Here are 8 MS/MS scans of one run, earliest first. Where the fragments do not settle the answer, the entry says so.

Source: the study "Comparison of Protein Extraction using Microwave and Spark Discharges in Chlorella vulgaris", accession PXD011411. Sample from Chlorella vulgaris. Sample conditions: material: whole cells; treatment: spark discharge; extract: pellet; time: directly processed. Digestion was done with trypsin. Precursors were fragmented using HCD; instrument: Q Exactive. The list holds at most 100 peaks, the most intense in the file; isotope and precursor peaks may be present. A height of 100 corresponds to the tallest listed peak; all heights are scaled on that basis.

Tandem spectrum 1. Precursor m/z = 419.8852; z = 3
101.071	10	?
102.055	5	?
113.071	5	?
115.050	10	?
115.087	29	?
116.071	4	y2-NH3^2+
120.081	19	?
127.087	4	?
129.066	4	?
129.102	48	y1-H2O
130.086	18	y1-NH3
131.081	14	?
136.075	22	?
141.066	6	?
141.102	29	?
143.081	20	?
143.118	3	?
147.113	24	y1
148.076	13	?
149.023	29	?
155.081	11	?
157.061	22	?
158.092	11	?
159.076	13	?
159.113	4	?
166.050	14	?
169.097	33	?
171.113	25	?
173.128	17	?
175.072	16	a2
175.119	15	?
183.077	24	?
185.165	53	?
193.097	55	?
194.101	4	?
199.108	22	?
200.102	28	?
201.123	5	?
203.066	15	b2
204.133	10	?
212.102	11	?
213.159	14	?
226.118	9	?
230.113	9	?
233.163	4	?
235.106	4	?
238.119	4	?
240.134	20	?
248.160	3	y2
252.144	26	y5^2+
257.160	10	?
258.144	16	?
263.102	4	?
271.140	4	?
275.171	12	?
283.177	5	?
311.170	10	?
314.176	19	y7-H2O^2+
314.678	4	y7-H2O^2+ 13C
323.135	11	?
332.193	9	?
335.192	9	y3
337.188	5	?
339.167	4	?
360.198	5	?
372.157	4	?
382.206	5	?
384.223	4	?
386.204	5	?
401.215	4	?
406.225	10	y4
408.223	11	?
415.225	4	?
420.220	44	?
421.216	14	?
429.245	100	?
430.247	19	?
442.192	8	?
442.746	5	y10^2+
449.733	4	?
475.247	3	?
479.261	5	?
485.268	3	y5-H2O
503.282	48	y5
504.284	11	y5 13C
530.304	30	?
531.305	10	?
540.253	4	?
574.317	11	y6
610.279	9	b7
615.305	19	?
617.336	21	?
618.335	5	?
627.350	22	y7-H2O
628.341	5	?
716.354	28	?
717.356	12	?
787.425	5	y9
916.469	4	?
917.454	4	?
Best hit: SDPAPAAAAPASTK isolated at M+3 (0.99)
Molecular formula: C53H87N15O20 | Calculated monoisotopic mass: 1253.6252 Da | Species: Chlorella vulgaris | Residues the ladder does not order: S1-D2, P3-A4

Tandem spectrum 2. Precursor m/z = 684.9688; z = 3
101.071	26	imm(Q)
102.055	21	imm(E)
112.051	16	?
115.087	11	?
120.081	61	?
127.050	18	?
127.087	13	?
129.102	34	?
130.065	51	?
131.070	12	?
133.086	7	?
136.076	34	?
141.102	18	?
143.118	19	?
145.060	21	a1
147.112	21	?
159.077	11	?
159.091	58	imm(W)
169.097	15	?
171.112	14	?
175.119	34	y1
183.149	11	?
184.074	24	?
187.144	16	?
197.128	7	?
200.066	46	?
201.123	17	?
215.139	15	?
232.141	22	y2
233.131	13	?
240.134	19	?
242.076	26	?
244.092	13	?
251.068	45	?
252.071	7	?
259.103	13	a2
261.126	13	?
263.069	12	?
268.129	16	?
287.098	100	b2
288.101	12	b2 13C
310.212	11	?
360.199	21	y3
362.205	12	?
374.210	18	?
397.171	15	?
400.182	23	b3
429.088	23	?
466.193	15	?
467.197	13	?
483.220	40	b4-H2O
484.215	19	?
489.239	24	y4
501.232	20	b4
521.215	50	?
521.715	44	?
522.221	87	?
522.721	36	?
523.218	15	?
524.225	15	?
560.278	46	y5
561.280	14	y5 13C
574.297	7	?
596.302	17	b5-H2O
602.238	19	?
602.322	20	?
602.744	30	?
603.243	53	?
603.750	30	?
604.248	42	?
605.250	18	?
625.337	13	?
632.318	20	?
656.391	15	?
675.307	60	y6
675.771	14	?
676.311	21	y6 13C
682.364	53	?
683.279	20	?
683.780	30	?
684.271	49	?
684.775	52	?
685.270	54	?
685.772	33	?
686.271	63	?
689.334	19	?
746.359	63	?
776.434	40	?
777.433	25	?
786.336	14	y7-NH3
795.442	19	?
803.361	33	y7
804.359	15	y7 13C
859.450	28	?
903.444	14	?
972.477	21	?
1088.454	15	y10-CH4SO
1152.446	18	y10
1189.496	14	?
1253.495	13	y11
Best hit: (+57.02)-DNLTLWTSDM(+15.99)QDAEQGR (0.65)

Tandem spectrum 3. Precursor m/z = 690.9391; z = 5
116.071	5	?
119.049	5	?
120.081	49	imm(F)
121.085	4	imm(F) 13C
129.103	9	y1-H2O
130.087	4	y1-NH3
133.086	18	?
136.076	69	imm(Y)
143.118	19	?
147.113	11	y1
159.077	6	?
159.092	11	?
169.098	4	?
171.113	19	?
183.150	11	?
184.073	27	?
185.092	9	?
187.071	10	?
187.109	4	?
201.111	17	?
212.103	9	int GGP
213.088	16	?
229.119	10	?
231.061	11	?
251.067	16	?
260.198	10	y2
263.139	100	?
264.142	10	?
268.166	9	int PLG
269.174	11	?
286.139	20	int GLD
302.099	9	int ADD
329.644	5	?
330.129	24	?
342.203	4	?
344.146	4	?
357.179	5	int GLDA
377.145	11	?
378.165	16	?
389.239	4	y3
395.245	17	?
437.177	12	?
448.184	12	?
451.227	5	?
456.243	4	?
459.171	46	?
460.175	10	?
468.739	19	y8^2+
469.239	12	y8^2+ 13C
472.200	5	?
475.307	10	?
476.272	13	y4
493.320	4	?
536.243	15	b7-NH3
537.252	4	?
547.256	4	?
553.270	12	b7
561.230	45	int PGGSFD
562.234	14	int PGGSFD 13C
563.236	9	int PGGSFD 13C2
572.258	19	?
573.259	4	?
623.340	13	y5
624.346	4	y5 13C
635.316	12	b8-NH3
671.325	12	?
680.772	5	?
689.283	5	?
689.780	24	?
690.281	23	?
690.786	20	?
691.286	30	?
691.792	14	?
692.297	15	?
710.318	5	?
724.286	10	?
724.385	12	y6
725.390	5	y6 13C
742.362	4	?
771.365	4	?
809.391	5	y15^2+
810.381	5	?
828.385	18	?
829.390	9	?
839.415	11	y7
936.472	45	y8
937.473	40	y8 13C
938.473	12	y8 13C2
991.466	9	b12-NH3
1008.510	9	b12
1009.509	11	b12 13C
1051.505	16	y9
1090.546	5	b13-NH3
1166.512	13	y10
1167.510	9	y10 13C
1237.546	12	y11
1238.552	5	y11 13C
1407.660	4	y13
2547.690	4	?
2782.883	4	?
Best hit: VNGGPAGVGLDAVYPGGSFDPLGLADDPDTFSELK isolated at M+3 (0.90)
Molecular formula: C154H231N37O53 | Calculated monoisotopic mass: 3446.6518 Da | Species: Chlorella vulgaris | Residues the ladder does not order: V1-G7, V8-A12, V13-D20, P21-L22, G23-L24

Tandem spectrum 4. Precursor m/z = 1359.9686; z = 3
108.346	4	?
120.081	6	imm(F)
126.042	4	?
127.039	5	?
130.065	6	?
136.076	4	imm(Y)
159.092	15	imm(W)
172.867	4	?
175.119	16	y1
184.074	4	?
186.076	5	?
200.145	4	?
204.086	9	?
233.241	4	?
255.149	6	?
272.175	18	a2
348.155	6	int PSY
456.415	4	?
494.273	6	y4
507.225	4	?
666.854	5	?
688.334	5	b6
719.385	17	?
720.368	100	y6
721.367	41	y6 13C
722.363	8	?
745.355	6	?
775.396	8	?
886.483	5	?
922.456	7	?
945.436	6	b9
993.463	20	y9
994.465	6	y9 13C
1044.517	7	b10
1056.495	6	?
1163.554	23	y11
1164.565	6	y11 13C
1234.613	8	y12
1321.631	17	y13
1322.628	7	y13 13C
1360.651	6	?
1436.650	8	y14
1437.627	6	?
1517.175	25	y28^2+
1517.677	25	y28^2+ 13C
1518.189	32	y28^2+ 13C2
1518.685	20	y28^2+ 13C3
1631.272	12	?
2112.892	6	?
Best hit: WLGPFSEGAVPSYLKGEFPGDYGWDSAGLSADPETFAR isolated at M+1 (0.90)
Molecular formula: C189H262N44O58 | Calculated monoisotopic mass: 4075.8905 Da | Species: Chlorella vulgaris | Residues the ladder does not order: W1-S6, E7-A9, P11-W24, G28-L29, S30-D32, P33-E34, T35-A37

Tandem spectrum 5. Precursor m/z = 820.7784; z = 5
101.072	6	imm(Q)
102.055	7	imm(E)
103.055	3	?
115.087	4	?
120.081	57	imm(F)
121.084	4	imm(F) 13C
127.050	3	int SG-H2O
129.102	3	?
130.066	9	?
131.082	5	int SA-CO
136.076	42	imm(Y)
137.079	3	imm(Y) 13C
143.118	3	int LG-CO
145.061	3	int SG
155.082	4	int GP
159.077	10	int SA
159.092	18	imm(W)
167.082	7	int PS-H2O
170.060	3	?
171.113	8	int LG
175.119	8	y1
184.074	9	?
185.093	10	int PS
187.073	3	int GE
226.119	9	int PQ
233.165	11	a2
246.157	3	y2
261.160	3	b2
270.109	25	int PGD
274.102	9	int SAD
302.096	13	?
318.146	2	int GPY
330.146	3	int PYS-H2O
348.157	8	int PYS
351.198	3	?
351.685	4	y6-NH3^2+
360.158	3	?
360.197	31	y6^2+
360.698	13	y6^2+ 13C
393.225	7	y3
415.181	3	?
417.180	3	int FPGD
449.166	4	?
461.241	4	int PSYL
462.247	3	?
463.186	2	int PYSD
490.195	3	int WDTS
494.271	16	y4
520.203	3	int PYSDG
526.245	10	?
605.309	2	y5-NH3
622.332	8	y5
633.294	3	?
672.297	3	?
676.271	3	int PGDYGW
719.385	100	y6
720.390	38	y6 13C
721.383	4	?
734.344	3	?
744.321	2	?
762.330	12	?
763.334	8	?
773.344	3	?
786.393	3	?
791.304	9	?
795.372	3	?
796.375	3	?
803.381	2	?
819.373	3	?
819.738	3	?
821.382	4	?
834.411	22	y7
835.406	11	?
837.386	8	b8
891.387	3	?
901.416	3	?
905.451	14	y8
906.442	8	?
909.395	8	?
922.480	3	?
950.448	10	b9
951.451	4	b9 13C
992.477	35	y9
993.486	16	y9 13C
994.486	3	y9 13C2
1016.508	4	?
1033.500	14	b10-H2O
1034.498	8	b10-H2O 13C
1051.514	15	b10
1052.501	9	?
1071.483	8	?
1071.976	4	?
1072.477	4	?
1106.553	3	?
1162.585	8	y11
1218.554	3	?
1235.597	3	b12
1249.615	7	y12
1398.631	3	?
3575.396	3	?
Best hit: FLGPYSDGLTPSYLNGEFPGDYGWDTSGLSADPQTFAR isolated at M+1 (0.70); else FLGPYSDGLTPSYLN(+0.98)GEFPGDYGWDTSGLSADPQTFAR (0.20)
Species: Chlorella vulgaris

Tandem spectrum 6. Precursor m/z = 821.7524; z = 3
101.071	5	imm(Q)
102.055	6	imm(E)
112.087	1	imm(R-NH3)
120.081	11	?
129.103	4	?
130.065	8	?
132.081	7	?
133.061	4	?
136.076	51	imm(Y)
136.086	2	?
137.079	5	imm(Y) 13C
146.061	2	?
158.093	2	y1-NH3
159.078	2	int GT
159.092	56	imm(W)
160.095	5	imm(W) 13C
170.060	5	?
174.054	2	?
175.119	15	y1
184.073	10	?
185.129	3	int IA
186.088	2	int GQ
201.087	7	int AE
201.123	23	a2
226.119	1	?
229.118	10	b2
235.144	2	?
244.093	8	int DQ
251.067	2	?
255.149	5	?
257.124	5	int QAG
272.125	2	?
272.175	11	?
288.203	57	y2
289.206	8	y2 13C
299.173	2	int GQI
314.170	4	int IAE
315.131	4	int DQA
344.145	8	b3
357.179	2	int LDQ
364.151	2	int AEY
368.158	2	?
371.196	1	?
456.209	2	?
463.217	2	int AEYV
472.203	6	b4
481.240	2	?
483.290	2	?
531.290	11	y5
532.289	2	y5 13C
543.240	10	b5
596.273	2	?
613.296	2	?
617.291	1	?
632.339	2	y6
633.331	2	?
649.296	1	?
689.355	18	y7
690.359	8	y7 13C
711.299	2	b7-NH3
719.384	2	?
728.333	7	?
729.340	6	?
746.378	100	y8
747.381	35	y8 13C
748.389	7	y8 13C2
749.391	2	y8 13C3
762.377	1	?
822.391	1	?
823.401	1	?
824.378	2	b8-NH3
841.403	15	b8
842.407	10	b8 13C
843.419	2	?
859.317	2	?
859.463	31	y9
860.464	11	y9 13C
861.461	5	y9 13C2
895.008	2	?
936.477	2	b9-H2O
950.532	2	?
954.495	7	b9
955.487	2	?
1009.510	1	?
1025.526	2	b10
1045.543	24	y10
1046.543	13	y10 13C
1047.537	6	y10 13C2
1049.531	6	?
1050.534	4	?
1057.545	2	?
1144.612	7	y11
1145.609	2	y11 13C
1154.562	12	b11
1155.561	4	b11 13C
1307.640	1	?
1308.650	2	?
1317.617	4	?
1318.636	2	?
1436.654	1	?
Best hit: DLDQAGQIIAEYVWIGGTGADLR isolated at M+2 (0.99)
Molecular formula: C109H169N29O36 | Calculated monoisotopic mass: 2460.2285 Da | Species: Chlorella vulgaris | Residues the ladder does not order: D1-L2, G6-I8, G19-D21

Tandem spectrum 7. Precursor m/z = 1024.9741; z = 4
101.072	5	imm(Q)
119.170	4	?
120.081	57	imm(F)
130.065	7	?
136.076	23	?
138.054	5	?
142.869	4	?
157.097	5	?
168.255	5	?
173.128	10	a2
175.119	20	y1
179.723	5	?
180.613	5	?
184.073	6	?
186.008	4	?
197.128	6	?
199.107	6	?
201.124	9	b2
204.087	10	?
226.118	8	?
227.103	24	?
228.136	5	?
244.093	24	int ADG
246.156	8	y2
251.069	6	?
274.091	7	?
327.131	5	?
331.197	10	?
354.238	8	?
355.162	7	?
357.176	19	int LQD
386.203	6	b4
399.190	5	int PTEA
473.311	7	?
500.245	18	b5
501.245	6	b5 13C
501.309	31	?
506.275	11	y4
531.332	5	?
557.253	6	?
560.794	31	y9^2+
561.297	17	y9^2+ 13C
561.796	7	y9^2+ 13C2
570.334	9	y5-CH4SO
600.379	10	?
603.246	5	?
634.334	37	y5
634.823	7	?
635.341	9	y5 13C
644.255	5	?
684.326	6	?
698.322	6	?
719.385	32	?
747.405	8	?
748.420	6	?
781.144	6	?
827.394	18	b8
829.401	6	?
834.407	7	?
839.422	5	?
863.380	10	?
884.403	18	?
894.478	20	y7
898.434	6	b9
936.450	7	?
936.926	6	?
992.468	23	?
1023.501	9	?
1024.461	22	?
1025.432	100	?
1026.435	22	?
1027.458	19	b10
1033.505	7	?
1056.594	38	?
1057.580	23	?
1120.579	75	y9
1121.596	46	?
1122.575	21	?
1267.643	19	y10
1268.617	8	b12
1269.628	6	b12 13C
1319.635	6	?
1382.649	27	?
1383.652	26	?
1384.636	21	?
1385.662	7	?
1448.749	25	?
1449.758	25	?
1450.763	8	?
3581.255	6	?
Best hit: SLGQNPTEAELQDMINEVDADGN(+0.98)GTIDFPEFIQLM(+15.99)AR isolated at M+1 (0.70); else SLGQNPTEAELQDMIN(+0.98)EVDADGNGTIDFPEFIQLM(+15.99)AR isolated at M+1 (0.15)
Species: Chlorella vulgaris

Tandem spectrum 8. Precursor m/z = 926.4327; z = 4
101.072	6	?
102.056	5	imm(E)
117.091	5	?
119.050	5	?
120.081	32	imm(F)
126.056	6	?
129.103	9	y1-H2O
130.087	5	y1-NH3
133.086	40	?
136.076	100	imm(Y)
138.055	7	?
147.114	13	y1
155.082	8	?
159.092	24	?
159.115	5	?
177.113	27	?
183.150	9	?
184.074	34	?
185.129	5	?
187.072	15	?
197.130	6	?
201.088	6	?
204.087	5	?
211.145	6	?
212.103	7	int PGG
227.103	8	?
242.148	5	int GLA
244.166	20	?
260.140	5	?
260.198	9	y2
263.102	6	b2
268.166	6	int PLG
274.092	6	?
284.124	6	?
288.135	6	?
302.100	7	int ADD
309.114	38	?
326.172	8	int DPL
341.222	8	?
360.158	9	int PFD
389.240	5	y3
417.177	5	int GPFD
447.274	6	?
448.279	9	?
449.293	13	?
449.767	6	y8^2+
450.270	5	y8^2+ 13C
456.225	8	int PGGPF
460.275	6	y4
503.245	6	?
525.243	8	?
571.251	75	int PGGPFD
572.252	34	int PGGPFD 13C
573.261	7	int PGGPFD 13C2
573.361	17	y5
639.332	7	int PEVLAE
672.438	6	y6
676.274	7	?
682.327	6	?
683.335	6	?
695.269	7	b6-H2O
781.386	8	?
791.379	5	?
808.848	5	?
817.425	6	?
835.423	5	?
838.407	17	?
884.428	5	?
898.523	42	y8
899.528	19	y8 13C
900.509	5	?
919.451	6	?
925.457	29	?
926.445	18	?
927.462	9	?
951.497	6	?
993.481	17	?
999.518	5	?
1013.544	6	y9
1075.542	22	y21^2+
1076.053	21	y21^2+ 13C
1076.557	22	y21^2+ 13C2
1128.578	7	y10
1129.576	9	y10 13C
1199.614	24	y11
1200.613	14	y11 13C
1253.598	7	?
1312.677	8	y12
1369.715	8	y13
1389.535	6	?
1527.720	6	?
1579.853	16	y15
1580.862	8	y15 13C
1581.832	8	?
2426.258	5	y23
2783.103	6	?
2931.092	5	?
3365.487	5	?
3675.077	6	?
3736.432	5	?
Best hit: FDESAYDSMDNLYPGGPFDPLGLADDPEVLAELK isolated at M+2 (0.85)
Molecular formula: C166H242N36O58S | Calculated monoisotopic mass: 3699.6814 Da | Species: Chlorella vulgaris | Residues the ladder does not order: F1-D2, E3-N11, L12-Y13, P14-D19, P20-L21, P27-E28